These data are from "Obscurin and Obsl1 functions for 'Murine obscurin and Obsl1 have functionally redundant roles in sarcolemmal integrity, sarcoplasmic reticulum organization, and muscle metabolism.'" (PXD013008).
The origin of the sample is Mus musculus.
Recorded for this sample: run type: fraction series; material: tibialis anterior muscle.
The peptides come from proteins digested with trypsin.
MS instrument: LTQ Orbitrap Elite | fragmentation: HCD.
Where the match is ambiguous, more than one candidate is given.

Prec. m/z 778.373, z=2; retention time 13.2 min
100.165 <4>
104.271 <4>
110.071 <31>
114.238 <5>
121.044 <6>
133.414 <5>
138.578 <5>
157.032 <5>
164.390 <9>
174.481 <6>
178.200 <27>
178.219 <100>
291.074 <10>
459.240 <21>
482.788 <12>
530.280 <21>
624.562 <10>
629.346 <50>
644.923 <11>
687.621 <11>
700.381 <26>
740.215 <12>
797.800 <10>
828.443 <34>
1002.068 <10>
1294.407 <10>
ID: [+229.1629]-GGDAVAQPQEHAM[+15.9949]
Estimated confidence: probable
Intensity explained: 40%
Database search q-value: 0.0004
Measured neutral mass: 1554.731 Da
Order not shown by the fragments: G1-D3, P8-M13
Ion assignments:
459.240	b(3)+
530.280	b(4)+
629.346	b(5)+
700.381	b(6)+
828.443	b(7)+
110.071	immonium H